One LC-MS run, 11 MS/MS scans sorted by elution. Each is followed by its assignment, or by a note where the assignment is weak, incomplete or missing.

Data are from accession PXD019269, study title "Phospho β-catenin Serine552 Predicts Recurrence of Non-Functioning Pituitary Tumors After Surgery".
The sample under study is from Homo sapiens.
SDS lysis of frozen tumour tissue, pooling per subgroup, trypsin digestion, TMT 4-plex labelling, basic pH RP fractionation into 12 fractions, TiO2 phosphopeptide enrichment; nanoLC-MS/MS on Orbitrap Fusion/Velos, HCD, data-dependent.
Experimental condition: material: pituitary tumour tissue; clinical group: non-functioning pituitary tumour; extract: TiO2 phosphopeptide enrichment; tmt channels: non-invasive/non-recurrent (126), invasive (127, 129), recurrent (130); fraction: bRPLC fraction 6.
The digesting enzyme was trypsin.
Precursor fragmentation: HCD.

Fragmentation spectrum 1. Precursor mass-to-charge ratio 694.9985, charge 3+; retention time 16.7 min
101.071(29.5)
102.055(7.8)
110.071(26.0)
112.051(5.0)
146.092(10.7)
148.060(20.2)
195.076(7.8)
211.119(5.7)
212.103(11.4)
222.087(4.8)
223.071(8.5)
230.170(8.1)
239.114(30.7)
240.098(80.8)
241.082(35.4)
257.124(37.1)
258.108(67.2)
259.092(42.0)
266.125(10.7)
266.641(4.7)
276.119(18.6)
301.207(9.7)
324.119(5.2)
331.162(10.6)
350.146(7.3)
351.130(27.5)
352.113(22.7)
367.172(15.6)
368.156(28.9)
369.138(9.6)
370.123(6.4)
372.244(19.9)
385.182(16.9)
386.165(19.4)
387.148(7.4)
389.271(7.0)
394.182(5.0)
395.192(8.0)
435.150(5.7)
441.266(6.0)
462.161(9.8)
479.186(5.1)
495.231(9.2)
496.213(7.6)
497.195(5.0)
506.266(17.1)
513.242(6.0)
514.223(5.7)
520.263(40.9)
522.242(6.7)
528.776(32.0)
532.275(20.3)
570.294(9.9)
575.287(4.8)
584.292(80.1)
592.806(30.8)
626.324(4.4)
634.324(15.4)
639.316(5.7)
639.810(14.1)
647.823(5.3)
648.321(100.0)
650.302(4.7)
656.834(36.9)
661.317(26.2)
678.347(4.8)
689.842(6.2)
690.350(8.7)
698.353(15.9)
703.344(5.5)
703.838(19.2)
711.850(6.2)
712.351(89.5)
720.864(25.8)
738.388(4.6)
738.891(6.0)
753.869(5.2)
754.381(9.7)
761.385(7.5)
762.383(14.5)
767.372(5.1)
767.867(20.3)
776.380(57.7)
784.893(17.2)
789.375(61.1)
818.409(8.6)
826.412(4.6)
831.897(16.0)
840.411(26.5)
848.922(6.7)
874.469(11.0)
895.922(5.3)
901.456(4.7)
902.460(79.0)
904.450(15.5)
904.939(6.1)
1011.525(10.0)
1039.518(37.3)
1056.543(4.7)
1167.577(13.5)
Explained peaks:
148.060  y1
276.119  y2
301.207  b1
372.244  b2
532.275  b3
661.317  b4
789.375  b5
902.460  b6
1039.518  b7
520.263  b7^2
1167.577  b8
584.292  b8^2
648.321  b9^2
712.351  b10^2
776.380  b11^2
840.411  b12^2
258.108  y2-H2O
259.092  y2-NH3
386.165  y3-H2O
387.148  y3-NH3
514.223  y4-H2O
575.287  b8-H2O^2
639.316  b9-H2O^2
639.810  b9-NH3^2
703.344  b10-H2O^2
703.838  b10-NH3^2
767.372  b11-H2O^2
767.867  b11-NH3^2
831.897  b12-NH3^2
895.922  b13-NH3^2
761.385  a5
874.469  a6
1011.525  a7
257.124  internal-QQ
266.125  internal-HQ
385.182  internal-QQQ
394.182  internal-HQQ
513.242  internal-QQQQ
522.242  internal-HQQQ
101.071  immonium Q
102.055  immonium E
110.071  immonium H
230.170  intact tag
Suggested sequence: (tmt)-AAC(cam)EQLHQQQQQQQE
Match probability: 0.99
Alternatives: none found
Specificity: one end was not made by the enzyme

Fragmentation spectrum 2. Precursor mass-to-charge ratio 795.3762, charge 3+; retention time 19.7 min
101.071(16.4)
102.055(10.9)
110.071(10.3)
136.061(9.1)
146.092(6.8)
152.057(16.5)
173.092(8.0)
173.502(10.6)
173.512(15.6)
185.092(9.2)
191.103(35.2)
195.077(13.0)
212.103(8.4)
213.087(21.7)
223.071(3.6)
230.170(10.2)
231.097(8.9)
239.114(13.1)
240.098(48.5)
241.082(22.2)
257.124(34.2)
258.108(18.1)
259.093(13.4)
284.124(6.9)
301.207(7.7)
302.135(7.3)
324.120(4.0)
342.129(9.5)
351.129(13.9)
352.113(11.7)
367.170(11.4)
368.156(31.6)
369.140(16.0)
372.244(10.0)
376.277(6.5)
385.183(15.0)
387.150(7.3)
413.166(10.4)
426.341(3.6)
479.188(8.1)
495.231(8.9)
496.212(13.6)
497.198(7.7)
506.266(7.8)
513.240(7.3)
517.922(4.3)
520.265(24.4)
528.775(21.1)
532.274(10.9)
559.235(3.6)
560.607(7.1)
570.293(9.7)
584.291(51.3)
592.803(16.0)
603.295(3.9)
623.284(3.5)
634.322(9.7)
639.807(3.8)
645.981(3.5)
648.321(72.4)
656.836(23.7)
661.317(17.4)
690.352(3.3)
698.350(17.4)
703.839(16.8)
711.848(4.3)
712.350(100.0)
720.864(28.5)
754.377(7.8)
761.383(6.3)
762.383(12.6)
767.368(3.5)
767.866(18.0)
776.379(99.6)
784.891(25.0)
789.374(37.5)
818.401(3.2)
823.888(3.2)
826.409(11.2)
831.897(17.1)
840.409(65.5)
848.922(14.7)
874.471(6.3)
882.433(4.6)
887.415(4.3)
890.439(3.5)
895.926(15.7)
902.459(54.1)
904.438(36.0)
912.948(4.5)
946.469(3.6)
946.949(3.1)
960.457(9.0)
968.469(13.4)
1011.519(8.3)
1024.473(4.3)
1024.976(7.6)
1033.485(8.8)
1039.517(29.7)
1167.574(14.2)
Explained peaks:
191.103  y2
301.207  b1
372.244  b2
532.274  b3
661.317  b4
789.374  b5
902.459  b6
1039.517  b7
520.265  b7^2
1167.574  b8
584.291  b8^2
648.321  b9^2
712.350  b10^2
776.379  b11^2
840.409  b12^2
904.438  b13^2
968.469  b14^2
173.092  y2-H2O
302.135  y3-H2O
559.235  y5-H2O
639.807  b9-NH3^2
703.839  b10-NH3^2
767.368  b11-H2O^2
767.866  b11-NH3^2
831.897  b12-NH3^2
895.926  b13-NH3^2
1024.473  b15-NH3^2
761.383  a5
1011.519  a7
213.087  internal-ET-H2O
231.097  internal-ET
240.098  internal-EQ-H2O
241.082  internal-EE-H2O
257.124  internal-QQ
258.108  internal-EQ
259.093  internal-EE
369.140  internal-QEE-H2O
385.183  internal-QQQ
387.150  internal-QEE
513.240  internal-QQQQ
101.071  immonium Q
102.055  immonium E
110.071  immonium H
230.170  intact tag
1024.976  b15-NH3^2 iso1
Suggested sequence: (tmt)-AAC(cam)EQLHQQQQQQQEETA
Match probability: 0.99
Alternatives: none found
Specificity: one end was not made by the enzyme

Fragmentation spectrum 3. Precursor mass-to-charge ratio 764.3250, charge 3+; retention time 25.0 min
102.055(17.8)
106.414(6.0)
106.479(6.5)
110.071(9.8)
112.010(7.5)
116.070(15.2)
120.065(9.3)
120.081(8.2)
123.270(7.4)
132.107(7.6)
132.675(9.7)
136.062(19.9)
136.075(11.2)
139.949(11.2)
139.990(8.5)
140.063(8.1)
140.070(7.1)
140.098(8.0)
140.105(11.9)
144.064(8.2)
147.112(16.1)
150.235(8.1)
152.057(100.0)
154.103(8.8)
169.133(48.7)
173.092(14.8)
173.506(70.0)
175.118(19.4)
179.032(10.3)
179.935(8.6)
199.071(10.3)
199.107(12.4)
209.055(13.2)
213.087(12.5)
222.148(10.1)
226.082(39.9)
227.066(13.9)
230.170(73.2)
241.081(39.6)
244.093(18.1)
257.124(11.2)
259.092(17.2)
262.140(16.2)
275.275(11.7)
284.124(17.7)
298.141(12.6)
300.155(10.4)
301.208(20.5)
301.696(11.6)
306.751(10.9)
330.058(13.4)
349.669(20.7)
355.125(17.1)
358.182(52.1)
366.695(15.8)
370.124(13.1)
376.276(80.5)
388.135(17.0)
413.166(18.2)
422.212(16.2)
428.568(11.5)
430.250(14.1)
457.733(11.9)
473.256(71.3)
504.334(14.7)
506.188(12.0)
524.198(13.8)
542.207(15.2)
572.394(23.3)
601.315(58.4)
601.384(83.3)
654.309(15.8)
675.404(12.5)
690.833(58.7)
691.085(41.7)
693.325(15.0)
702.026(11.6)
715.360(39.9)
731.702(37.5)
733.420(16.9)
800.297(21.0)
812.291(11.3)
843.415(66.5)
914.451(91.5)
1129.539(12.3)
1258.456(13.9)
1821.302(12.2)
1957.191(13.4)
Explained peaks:
120.065  y1
301.208  b1
430.250  b2
601.315  b4
715.360  b5
843.415  b6
914.451  b7
102.055  y1-H2O
173.092  y2-H2O
230.170  intact tag
Suggested sequence: (tmt)-AEGNNQAPGEEEEEEEEAT
Match probability: 0.90
Alternatives: none found
Specificity: one end was not made by the enzyme

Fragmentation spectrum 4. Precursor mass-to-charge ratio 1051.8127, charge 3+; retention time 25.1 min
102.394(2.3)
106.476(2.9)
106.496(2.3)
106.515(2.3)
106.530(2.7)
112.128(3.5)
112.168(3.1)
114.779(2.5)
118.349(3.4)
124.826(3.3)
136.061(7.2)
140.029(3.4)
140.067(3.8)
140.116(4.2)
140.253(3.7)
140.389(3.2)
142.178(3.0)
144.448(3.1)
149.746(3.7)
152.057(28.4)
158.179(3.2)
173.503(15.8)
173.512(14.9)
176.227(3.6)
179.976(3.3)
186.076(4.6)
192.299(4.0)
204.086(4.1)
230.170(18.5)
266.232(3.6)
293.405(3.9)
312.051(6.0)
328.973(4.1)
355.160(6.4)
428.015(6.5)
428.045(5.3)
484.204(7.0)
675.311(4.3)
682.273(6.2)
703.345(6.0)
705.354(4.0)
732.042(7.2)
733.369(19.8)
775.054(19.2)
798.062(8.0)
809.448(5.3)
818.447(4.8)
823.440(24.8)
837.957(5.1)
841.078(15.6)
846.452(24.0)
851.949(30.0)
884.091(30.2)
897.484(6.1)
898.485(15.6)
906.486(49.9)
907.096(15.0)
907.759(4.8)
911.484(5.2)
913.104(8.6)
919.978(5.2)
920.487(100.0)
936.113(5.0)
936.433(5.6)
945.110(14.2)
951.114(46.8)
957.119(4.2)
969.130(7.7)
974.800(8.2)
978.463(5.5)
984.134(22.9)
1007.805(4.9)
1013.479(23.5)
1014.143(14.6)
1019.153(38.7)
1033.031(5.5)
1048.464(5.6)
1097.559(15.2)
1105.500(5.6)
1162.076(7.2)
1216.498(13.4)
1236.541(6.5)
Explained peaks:
733.369  b6
846.452  b7
823.440  b12^2
851.949  b13^2
920.487  b14^2
1033.031  b16^2
1097.559  b17^2
1162.076  b18^2
1216.498  y11-H3PO4
1013.479  y16-H3PO4^2
1105.500  y18-H3PO4^2
911.484  b14-H2O^2
1019.153  precursor-H3PO4^3
355.160  internal-PQE
484.204  internal-PQEE
230.170  intact tag
Suggested sequence: (tmt)-SSQGGSLPSEEK(tmt)GHPQEESEES(ph)NVS
Match probability: 0.45
Alternatives: (tmt)-SSQGGSLPSEEK(tmt)GHPQEES(ph)EESNVS - 0.40
These differ only in where the modification sits.

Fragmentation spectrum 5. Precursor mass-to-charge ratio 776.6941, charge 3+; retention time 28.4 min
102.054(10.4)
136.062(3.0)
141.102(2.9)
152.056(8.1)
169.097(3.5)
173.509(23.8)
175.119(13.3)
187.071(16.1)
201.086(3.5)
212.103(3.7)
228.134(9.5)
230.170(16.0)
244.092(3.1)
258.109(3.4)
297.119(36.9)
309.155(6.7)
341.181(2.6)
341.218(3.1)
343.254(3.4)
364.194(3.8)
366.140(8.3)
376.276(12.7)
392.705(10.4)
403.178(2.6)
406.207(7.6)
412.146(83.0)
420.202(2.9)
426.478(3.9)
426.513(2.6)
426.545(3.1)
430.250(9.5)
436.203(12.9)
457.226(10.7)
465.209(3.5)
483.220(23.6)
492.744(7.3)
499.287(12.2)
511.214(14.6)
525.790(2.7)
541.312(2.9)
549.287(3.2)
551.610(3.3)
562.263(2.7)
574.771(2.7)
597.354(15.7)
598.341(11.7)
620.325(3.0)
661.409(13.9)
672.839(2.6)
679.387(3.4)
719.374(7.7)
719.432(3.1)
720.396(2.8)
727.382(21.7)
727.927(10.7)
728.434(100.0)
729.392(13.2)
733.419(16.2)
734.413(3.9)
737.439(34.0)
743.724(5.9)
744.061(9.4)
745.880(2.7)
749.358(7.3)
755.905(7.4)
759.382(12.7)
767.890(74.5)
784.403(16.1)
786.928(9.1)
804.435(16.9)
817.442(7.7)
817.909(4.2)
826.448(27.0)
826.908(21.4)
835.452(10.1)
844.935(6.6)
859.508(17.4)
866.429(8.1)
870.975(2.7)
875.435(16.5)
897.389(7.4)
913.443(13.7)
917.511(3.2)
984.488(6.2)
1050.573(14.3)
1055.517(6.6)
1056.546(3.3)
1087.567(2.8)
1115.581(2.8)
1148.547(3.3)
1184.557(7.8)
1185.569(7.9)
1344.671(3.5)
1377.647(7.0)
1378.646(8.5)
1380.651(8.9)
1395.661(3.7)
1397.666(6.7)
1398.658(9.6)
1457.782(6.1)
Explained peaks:
430.250  b2
598.341  b4
727.382  b5
784.403  b6
913.443  b7
984.488  b8
1055.517  b9
1184.557  b10
102.054  immonium E
230.170  intact tag
1185.569  b10 iso1
Suggested sequence: (tmt)-EAPAEGEAAEPGSPTAAEGEAAS
Match probability: 0.90
Alternatives: none found
Specificity: one end was not made by the enzyme

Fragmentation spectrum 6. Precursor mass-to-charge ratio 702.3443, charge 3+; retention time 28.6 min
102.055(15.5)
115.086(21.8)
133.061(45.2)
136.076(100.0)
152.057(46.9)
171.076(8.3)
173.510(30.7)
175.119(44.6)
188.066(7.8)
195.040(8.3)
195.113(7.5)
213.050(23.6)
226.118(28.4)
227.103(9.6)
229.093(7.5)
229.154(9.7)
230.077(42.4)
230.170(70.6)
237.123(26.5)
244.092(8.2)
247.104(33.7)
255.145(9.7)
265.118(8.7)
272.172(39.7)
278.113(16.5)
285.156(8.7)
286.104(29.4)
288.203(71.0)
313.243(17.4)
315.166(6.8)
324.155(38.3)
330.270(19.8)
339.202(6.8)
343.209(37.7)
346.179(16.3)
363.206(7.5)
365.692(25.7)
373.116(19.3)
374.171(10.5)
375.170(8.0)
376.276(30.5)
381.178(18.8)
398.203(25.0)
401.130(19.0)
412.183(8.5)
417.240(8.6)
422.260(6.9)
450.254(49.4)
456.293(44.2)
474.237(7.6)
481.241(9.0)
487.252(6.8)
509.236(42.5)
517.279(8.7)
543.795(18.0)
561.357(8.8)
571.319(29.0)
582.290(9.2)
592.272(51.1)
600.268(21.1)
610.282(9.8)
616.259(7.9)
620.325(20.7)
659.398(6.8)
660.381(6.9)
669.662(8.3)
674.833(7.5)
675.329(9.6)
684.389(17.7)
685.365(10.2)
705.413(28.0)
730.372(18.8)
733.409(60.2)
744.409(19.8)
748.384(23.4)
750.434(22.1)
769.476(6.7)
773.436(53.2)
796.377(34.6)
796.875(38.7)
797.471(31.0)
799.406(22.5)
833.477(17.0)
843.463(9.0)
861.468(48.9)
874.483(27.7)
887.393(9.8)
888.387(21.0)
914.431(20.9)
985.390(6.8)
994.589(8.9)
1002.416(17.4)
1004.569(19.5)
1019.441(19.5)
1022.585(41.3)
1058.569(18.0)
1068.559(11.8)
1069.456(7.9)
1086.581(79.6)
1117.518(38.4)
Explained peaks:
133.061  y1
247.104  y2
1019.441  y9
244.092  b2
748.384  b4
861.468  b5
1086.581  b7
543.795  b7^2
229.093  y2-H2O
230.077  y2-NH3
1002.416  y9-NH3
373.116  b3-H2O
684.389  b4-CH4SO
730.372  b4-H2O
365.692  b4-H2O^2
797.471  b5-CH4SO
843.463  b5-H2O
1022.585  b7-CH4SO
102.055  a1
833.477  a5
324.155  internal-PPE
339.202  internal-LPQ
381.178  internal-PPEG
412.183  internal-PEGQ
509.236  internal-PPEGQ
610.282  internal-PPEGQT
136.076  immonium Y
230.170  intact tag
Suggested sequence: ENM(ox)K(tmt)LPQPPEGQTYNN
Match probability: 0.80
Alternatives: none found

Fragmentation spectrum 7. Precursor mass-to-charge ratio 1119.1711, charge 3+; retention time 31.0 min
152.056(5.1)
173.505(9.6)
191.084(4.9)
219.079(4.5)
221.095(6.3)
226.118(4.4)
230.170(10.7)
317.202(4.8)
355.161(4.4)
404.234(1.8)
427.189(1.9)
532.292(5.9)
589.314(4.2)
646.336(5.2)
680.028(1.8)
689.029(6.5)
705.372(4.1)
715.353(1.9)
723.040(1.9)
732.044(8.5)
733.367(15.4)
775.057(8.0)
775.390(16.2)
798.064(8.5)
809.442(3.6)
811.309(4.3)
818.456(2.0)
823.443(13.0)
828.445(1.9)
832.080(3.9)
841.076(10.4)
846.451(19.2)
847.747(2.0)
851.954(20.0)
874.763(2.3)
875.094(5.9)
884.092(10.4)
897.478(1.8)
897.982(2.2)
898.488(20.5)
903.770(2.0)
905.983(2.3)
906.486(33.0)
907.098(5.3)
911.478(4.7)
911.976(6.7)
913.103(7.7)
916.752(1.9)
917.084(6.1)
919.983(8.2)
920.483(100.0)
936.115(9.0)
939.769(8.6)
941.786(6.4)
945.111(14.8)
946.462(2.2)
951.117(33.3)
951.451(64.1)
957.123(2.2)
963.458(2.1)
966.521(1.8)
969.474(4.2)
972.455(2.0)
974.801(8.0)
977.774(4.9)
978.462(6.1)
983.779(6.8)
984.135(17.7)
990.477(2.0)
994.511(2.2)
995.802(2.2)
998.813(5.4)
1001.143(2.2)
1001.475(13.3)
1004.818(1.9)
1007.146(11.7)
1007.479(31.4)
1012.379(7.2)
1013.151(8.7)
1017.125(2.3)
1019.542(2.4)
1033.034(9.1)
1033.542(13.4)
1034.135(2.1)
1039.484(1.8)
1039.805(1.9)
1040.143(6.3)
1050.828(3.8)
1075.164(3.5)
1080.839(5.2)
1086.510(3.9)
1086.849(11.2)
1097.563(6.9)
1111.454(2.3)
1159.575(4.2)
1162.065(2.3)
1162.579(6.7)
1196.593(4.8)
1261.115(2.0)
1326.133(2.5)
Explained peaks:
221.095  y2
317.202  b1
404.234  b2
532.292  b3
589.314  b4
646.336  b5
733.367  b6
846.451  b7
1159.575  b10
823.443  b12^2
851.954  b13^2
920.483  b14^2
1033.034  b16^2
1097.563  b17^2
715.353  b6-H2O
828.445  b7-H2O
911.478  b14-H2O^2
911.976  b14-NH3^2
1196.593  b19-H3PO4^2
1261.115  b20-H3PO4^2
705.372  a6
818.456  a7
1086.510  precursor-H3PO4^3
355.161  internal-PQE
230.170  intact tag
1033.542  b16^2 iso1
1086.849  precursor-H3PO4^3 iso1
Suggested sequence: (tmt)-SSQGGSLPSEEK(tmt)GHPQEES(ph)EESNVSMA
Match probability: 0.85
Alternatives: (tmt)-SSQGGSLPSEEK(tmt)GHPQEESEES(ph)NVSMA - 0.10; (tmt)-SSQGGSLPSEEK(tmt)GHPQEESEESNVS(ph)MA - 0.05
These differ only in where the modification sits.
Specificity: one end was not made by the enzyme

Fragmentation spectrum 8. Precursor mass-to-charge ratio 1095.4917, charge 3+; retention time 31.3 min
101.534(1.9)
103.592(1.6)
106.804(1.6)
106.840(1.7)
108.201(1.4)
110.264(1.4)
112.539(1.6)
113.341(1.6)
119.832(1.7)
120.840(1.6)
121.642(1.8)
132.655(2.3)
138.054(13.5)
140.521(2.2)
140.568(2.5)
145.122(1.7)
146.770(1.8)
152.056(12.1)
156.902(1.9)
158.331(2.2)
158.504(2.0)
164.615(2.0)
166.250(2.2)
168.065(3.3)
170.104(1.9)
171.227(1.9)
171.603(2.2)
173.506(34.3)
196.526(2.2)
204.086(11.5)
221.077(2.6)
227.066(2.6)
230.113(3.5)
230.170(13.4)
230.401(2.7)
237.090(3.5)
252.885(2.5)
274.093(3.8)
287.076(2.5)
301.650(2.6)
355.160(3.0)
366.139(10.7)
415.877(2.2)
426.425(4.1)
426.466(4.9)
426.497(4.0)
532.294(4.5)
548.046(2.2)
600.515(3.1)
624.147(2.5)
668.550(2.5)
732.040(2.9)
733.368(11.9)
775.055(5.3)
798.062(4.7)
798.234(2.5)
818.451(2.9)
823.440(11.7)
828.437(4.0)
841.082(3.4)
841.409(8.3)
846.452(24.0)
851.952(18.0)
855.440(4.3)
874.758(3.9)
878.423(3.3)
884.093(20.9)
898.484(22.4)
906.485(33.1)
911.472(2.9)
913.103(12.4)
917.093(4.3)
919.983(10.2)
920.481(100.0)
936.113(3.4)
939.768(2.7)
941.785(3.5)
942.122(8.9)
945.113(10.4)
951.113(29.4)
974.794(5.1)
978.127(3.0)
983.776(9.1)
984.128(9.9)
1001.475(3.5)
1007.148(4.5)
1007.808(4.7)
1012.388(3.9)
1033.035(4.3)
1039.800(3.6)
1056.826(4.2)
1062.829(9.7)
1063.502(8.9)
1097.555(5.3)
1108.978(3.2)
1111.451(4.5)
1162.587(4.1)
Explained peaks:
237.090  y2
532.294  b3
733.368  b6
846.452  b7
823.440  b12^2
851.952  b13^2
920.481  b14^2
1033.035  b16^2
1097.555  b17^2
828.437  b7-H2O
911.472  b14-H2O^2
818.451  a7
1062.829  precursor-H3PO4^3
355.160  internal-PQE
230.170  intact tag
Suggested sequence: (tmt)-SSQGGSLPSEEK(tmt)GHPQEES(ph)EESNVSM
Match probability: 0.45
Alternatives: (tmt)-SSQGGSLPSEEK(tmt)GHPQEESEES(ph)NVSM - 0.35; (tmt)-SSQGGSLPSEEK(tmt)GHPQEESEESNVS(ph)M - 0.10
These differ only in where the modification sits.

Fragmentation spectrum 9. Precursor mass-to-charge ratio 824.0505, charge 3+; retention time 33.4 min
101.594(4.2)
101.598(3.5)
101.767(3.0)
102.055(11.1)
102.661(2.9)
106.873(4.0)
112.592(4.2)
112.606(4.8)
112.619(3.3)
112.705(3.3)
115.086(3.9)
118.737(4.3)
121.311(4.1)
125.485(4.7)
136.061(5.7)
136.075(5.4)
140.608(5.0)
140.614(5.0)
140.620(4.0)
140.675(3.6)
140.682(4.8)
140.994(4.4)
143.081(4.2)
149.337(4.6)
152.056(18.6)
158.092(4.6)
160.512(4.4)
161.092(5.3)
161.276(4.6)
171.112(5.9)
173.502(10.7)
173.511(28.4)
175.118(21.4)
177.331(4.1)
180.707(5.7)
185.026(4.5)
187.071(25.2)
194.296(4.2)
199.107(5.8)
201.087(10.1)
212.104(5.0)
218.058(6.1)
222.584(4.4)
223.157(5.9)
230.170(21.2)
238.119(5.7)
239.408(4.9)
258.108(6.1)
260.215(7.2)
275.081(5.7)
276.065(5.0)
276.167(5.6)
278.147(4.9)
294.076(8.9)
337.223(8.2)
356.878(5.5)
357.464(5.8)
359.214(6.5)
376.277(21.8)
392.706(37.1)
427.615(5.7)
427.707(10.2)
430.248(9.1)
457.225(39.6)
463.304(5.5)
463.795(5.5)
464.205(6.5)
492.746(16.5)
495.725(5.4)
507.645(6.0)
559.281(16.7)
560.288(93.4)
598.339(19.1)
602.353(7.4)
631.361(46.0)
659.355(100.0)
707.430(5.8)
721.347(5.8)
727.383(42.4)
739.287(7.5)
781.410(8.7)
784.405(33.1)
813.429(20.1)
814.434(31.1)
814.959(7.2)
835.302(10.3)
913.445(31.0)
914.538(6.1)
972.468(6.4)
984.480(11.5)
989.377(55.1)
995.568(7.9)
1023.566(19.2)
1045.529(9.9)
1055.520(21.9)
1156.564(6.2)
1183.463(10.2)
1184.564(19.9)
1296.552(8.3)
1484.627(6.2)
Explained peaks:
161.092  y2
359.214  b1
430.248  b2
598.339  b4
727.383  b5
784.405  b6
913.445  b7
984.480  b8
1055.520  b9
1184.564  b10
143.081  y2-H2O
1156.564  a10
102.055  immonium E
230.170  intact tag
Suggested sequence: (tmt)-EAPAEGEAAEPGSPTAAEGEAASAA
Match probability: 0.90
Alternatives: none found
Specificity: one end was not made by the enzyme

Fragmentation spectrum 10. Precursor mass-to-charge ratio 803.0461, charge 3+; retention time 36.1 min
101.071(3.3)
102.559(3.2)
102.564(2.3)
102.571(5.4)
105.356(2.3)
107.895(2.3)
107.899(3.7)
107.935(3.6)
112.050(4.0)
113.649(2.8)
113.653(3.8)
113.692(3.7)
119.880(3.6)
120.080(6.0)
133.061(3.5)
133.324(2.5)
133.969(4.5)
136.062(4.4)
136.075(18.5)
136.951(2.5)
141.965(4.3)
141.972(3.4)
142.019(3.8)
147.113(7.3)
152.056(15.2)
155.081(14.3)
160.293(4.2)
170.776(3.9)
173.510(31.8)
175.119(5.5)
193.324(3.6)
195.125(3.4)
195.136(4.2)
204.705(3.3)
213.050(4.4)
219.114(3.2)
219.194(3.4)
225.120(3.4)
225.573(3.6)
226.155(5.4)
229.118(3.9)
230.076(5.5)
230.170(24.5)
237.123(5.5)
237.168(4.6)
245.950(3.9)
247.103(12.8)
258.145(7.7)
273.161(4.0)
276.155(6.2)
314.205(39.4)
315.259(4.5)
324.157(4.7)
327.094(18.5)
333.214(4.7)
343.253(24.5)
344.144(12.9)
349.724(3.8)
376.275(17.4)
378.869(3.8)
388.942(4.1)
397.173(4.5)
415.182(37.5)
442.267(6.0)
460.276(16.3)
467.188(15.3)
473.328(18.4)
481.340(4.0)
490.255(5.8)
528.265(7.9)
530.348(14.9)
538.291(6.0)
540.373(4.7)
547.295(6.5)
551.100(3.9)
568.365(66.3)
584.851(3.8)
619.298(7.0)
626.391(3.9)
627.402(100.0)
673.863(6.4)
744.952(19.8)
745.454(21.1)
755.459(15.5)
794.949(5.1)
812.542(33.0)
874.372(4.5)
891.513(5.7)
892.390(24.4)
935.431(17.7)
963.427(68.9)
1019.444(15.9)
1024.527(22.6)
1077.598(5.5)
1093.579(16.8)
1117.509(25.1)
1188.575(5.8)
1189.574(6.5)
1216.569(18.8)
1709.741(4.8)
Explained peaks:
376.275  y1
473.328  y2
237.168  y2^2
530.348  y3
627.402  y4
314.205  y4^2
349.724  y5^2
755.459  y6
490.255  b2
619.298  b3
892.390  b6
963.427  b7
1117.509  b9
1216.569  b10
1093.579  y10-H3PO4
547.295  y10-H3PO4^2
673.863  y13-H3PO4^2
333.214  a1
935.431  a7
1188.575  a10
230.076  internal-GN(deam)G
230.170  intact tag
1189.574  a10 iso1
Suggested sequence: (tmt)-MEEESGAPGVPS(ph)GN(deam)GAPGPK(tmt)
Match probability: 0.90
Alternatives: none found

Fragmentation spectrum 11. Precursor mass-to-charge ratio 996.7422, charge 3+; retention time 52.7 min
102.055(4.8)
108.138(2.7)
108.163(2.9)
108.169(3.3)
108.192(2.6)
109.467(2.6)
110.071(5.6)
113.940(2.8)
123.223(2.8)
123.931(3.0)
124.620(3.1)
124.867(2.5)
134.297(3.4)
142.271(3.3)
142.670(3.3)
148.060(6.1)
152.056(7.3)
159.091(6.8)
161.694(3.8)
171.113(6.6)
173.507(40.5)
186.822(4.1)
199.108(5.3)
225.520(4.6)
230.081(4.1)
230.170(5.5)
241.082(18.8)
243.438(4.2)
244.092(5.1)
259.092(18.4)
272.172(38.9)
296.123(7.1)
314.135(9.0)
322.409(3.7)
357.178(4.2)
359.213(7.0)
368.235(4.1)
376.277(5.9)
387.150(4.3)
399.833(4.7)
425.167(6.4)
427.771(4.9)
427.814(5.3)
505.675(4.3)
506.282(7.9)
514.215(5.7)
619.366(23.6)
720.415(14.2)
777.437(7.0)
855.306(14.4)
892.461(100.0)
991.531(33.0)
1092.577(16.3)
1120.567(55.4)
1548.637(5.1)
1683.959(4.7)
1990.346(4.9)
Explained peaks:
148.060  y1
359.213  b1
506.282  b2
619.366  b3
720.415  b4
777.437  b5
892.461  b6
991.531  b7
1120.567  b8
259.092  y2-H2O
855.306  y7-H3PO4
1092.577  a8
171.113  internal-PT-CO
199.108  internal-PT
244.092  internal-EN
296.123  internal-PTD-H2O
314.135  internal-PTD
514.215  internal-PTDAE
102.055  immonium E
110.071  immonium H
159.091  immonium W
230.170  intact tag
Suggested sequence: (tmt)-EFITGDVEPTDAESEWHS(ph)ENEEE
Match probability: 0.80
Alternatives: (tmt)-EFITGDVEPTDAES(ph)EWHSENEEE - 0.10
These differ only in where the modification sits.